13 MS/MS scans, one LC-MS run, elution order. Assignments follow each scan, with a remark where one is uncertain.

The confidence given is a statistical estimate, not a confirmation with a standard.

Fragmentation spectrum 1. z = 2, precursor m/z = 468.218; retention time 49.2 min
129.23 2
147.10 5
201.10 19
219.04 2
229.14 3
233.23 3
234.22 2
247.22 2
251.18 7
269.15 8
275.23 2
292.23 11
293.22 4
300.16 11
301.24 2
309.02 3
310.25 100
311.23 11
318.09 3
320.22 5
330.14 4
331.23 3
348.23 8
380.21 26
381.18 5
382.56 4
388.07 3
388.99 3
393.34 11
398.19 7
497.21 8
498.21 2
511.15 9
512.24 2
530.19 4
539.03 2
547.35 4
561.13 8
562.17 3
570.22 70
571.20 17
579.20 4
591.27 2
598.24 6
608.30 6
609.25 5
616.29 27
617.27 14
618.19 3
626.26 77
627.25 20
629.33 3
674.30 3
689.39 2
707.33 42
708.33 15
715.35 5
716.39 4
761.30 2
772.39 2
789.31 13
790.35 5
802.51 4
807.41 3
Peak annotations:
y1 147.10
y2 310.25
y4 570.22
y5 707.33
b2 229.14
b4 497.21
b5 626.26
b6 789.31
y1-H2O 129.23
y2-H2O 292.23
y5-H2O 689.39
b3-H2O 348.23
b5-H2O 608.30
a2 201.10
a5 598.24
a6 761.30
b4 13C 498.21
y4 13C 571.20
b5 13C 627.25
y5 13C 708.33
b6 13C 790.35
Candidates, best first:
- DLHMEYK, high, 98%
Modified residues: none; Matched intensity: 64%; Residues whose order the peaks leave open: D1-L2

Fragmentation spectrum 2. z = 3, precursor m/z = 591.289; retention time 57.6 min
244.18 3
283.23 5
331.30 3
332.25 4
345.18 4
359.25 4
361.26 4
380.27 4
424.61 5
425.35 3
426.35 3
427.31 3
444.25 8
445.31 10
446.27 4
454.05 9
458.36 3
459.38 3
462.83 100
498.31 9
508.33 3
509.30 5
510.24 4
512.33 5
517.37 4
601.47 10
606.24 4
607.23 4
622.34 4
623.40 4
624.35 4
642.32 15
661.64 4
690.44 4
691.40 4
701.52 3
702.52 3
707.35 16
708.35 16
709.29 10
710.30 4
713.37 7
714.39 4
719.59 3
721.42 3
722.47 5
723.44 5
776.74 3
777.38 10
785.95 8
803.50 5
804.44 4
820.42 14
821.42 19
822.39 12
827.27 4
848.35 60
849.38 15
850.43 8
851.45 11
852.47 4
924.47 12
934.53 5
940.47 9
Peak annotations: no assignments
Candidates, best first: no reliable match

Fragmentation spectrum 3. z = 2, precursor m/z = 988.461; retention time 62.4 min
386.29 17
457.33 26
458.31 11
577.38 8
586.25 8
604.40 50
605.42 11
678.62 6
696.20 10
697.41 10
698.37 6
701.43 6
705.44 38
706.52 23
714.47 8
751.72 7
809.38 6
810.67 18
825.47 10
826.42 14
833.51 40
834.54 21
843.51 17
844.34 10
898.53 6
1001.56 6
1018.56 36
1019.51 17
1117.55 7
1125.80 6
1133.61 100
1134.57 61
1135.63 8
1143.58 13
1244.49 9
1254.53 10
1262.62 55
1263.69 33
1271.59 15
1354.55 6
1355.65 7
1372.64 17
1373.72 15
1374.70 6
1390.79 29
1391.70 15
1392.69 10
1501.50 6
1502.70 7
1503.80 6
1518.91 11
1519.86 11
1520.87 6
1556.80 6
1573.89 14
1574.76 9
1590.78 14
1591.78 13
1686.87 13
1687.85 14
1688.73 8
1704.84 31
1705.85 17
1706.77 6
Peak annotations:
y3 386.29
y4 457.33
y5 604.40
y6 705.44
y7 833.51
y9 1018.56
y10 1133.61
y11 1262.62
y12 1390.79
y13 1518.91
y14^2+ 810.67
b4 458.31
b5 586.25
b6 714.47
b7 843.51
b10 1143.58
b11 1271.59
b12 1372.64
b13 1519.86
b14 1590.78
b15 1704.84
y9-NH3 1001.56
b7-H2O 825.47
b7-NH3 826.42
b11-NH3 1254.53
b12-H2O 1354.55
b12-NH3 1355.65
b13-NH3 1502.70
b15-H2O 1686.87
y5 13C 605.42
y6 13C 706.52
y7 13C 834.54
b7 13C 844.34
y9 13C 1019.51
y10 13C 1134.57
y11 13C 1263.69
y12 13C 1391.70
b13-NH3 13C 1503.80
b13 13C 1520.87
b14 13C 1591.78
b15-H2O 13C 1687.85
b15 13C 1705.85
Candidates, best first:
- LNETQQEN[Deamidated]GQQTFANPR, fairly high, 95%
Modified residues: deamidation on N8; Matched intensity: 83%; Residues whose order the peaks leave open: L1-E3, G9-Q10, P16-R17

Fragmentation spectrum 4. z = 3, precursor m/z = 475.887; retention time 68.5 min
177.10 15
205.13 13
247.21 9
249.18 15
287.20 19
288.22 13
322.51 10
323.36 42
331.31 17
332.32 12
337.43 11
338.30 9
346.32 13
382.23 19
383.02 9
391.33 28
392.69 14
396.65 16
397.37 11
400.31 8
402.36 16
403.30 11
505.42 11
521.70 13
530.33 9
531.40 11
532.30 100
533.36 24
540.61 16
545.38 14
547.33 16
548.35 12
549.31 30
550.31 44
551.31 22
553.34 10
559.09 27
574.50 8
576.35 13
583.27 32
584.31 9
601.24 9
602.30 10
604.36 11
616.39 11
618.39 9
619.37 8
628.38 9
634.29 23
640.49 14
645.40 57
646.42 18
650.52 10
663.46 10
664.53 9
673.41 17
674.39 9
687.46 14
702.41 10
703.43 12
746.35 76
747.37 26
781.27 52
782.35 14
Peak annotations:
y3 346.32
y5 532.30
y6 645.40
y6^2+ 323.36
y7^2+ 396.65
b4 547.33
b5 634.29
b6 781.27
b6^2+ 391.33
b8^2+ 505.42
b10^2+ 576.35
b11^2+ 640.49
y5 13C 533.36
y6 13C 646.42
b6 13C 782.35
Candidates, best first:
- N[Deamidated]RDC[Carbamidomethyl]SFLDAAQK, fairly high, 95%
Modified residues: deamidation on N1 and carbamidomethylation on C4; Matched intensity: 37%; Residues whose order the peaks leave open: N1-C4

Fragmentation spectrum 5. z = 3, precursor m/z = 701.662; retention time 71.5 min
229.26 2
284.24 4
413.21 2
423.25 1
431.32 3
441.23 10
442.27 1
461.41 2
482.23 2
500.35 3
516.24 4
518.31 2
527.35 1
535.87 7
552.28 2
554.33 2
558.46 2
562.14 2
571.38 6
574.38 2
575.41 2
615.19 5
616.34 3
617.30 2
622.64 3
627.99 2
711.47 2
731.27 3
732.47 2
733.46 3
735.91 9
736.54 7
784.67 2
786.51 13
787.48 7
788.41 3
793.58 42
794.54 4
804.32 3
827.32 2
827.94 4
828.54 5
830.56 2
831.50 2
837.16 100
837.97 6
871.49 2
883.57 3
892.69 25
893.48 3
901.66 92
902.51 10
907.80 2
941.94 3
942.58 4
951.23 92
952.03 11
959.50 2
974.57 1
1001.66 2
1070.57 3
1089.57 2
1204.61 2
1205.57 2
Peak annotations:
y6 574.38
y8 871.49
y10 1070.57
y10^2+ 535.87
y11^2+ 571.38
y12^2+ 627.99
y14^2+ 735.91
y15^2+ 793.58
y16^2+ 837.16
y17^2+ 901.66
y18^2+ 951.23
b4 431.32
b5 518.31
y17-H2O^2+ 892.69
b3-H2O 284.24
b6-H2O 615.19
Candidates, best first:
- TTVESN[Deamidated]SELAAQC[Carbamidomethyl]HLGDAAK, high, 98%
Modified residues: deamidation on N6 and carbamidomethylation on C13; Matched intensity: 71%; Residues whose order the peaks leave open: S7-E8, A11-Q12, C13-H14, L15-K20

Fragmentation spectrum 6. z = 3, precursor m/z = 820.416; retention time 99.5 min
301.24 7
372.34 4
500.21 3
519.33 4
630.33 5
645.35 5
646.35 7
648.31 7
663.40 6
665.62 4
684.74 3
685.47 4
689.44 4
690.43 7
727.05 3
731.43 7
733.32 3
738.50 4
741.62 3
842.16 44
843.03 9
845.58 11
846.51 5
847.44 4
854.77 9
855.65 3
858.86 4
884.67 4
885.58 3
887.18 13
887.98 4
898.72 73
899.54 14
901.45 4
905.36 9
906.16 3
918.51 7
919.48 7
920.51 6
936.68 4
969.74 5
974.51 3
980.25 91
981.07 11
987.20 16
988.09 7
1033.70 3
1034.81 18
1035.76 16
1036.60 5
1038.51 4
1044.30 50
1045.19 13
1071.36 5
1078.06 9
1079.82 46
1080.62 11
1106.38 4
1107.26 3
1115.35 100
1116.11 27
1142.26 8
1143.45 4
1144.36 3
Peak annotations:
y8 884.67
y12^2+ 665.62
y16^2+ 842.16
y17^2+ 898.72
y18^2+ 980.25
y19^2+ 1044.30
y21^2+ 1115.35
b4 372.34
b5 500.21
b6 663.40
b9 918.51
b6-H2O 645.35
b6-NH3 646.35
b9-NH3 901.45
y20^2+ or b20^2+ 1079.82
Candidates, best first:
- TQAAQYIAANPGEVC[Carbamidomethyl]PAKWTPGK picked at isotope +1, fairly high, 90%
- TQAAQYIAAN[Deamidated]PGEVC[Carbamidomethyl]PAKWTPGK, very low, 10%
Modified residues: carbamidomethylation on C15; Matched intensity: 56%; Residues whose order the peaks leave open: T1-Q2, N10-P11, G12-C15, P16-K23

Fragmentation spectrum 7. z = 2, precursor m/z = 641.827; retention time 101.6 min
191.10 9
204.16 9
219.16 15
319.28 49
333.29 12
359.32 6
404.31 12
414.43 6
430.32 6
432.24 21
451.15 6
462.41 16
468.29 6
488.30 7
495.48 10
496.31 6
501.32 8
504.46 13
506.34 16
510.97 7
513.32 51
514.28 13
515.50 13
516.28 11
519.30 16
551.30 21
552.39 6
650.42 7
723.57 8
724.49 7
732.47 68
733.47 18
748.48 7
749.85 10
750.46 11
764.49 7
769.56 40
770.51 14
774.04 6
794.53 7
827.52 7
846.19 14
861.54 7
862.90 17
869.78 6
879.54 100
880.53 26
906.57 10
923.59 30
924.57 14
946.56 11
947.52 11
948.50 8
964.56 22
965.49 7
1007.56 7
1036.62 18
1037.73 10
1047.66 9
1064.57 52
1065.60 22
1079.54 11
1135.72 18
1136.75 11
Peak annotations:
y2 204.16
y3 319.28
y4 432.24
y5 519.30
y7 732.47
y8 879.54
y9 1007.56
y9^2+ 504.46
y10 1064.57
b2 219.16
b4 404.31
b5 551.30
b6 650.42
b7 764.49
b9 964.56
b10 1079.54
y5-H2O 501.32
y8-H2O 861.54
y9-H2O^2+ 495.48
b9-H2O 946.56
b9-NH3 947.52
a2 191.10
b5 13C 552.39
y7 13C 733.47
y8 13C 880.53
b9-NH3 13C 948.50
b9 13C 965.49
y10 13C 1065.60
Candidates, best first:
- AFGQFVNSLN[Deamidated]GK, high, 98%
Modified residues: deamidation on N10; Matched intensity: 56%; Residues whose order the peaks leave open: A1-F2, G11-K12

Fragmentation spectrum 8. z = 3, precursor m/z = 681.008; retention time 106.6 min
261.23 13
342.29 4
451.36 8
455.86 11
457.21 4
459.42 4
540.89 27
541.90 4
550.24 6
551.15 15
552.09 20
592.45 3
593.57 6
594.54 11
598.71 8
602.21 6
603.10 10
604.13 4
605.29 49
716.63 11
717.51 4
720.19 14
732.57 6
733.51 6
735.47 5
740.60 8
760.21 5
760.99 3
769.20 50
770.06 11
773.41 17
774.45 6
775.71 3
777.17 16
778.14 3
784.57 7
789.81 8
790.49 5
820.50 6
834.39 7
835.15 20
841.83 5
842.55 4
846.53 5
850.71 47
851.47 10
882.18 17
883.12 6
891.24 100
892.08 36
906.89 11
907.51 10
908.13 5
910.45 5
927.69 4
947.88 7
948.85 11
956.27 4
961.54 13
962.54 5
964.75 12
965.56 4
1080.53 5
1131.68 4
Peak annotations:
y2 261.23
y6 773.41
y7 910.45
y7^2+ 455.86
y9 1080.53
y9^2+ 540.89
y12^2+ 740.60
y13^2+ 769.20
y14^2+ 850.71
y15^2+ 906.89
y15^3+ 605.29
y16^2+ 964.75
b3 342.29
b7 846.53
b8 961.54
b10 1131.68
b12^2+ 716.63
b13^2+ 789.81
b15^2+ 891.24
b15^3+ 594.54
b15-H2O^2+ 882.18
y6 13C 774.45
b8 13C 962.54
Candidates, best first:
- LDLYGK[Carbamidomethyl]VDGLHYFSDNK, medium, 70%

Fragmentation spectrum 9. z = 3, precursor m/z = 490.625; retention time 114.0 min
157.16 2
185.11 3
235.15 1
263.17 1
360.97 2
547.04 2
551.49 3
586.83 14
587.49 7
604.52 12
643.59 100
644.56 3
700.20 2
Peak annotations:
y9^2+ 551.49
y10^2+ 586.83
y11^2+ 643.59
b2 185.11
a2 157.16
Candidates, best first:
- ALLADIADK[Carbamidomethyl]ELLK, very low, 25%

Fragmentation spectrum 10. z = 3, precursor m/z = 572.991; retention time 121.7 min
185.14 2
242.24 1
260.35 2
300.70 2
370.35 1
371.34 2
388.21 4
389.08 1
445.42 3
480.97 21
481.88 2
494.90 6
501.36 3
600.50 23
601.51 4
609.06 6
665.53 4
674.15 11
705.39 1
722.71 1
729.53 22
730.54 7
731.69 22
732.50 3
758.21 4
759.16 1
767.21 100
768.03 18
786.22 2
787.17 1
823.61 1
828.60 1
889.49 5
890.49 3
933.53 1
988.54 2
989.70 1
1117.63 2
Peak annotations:
y4 501.36
y6 729.53
y7 828.60
y11^2+ 674.15
y12^2+ 731.69
y13^2+ 767.21
b2 185.14
b8 889.49
b8^2+ 445.42
b9 988.54
b9^2+ 494.90
b10 1117.63
b11^2+ 609.06
b14^2+ 786.22
y5 or y10^2+ 600.50
y6 13C 730.54
b8 13C 890.49
b9 13C 989.70
Candidates, best first:
- ALADFAK[Carbamidomethyl]DVEVLQIK, medium, 65%
- ALADFAKD[Carbamidomethyl]VEVLQIK, very low, 5%

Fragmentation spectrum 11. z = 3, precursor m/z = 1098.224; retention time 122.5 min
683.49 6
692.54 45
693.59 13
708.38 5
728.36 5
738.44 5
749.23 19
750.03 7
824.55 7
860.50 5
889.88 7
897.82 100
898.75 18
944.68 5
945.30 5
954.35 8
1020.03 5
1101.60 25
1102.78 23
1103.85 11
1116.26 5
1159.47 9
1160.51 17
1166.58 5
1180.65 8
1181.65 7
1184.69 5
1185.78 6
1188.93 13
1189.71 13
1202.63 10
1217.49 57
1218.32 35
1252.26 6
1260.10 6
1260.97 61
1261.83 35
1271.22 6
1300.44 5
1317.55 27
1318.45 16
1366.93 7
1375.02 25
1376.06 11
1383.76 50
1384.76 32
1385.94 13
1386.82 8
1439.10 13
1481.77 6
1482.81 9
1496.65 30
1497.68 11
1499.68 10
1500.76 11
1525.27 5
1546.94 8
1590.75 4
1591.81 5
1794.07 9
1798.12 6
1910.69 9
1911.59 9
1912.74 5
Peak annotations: no assignments
Candidates, best first: unknown

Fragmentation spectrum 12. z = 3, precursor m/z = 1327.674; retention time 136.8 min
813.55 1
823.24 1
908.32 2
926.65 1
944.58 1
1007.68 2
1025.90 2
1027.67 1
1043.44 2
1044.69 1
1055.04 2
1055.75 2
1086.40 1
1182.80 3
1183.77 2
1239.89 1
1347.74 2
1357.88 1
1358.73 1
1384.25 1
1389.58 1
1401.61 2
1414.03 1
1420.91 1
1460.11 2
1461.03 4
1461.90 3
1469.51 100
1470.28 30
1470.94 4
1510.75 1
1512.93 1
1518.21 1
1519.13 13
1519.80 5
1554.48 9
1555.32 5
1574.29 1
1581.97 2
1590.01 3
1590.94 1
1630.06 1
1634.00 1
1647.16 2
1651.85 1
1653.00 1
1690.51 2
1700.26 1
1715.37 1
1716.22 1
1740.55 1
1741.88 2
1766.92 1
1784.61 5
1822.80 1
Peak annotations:
y10 1401.61
y20^2+ 1182.80
y25^2+ 1469.51
y26^2+ 1519.13
y27^2+ 1554.48
b11 1043.44
Candidates, best first:
- LSLVSTSNAAVPFTNN[Deamidated]GPTPLLVADVWEHAYYVDYR, medium, 70%
- LSLVSTSNAAVPFTN[Deamidated]NGPTPLLVADVWEHAYYVDYR, very low, 10%
- LSLVSTSNAAVPFTNNGPTPLLVADVWEHAYYVDYR picked at isotope +1, very low, 5%

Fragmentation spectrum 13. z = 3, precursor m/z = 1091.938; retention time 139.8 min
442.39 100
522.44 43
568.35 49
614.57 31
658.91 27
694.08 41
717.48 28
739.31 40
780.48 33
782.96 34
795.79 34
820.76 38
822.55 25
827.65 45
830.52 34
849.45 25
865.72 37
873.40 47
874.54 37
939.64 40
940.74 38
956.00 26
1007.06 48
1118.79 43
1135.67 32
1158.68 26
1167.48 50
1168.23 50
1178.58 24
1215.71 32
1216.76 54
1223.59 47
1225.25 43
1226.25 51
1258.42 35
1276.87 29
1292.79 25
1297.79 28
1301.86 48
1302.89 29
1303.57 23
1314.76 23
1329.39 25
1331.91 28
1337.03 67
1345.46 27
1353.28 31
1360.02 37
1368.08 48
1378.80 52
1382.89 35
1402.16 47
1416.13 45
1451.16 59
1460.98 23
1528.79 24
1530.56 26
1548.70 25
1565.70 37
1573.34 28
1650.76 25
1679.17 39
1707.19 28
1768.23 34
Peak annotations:
y4 442.39
y11 1215.71
y12 1378.80
y15 1707.19
y21^2+ 1223.59
b14 1679.17
b22^2+ 1301.86
b24^2+ 1416.13
b22-H2O^2+ 1292.79
y9 or b8 939.64
y20^2+ or b19^2+ 1167.48
Candidates, best first:
- ELLELVELEVRELLSKYEFPGDDIPVVK picked at isotope +2, low, 40%

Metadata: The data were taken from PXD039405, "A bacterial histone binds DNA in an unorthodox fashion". Conditions of this sample: organism: Bdellovibrio bacteriovorus; material: cells; extract: sucrose gradient top fraction (soluble cytosolic proteins); method: LTQ Orbitrap Velos, CID, 120 min stepped gradient. The peptides result from digestion with trypsin. Fragmentation technique: CID. Fragment tolerance: 0.5 m/z.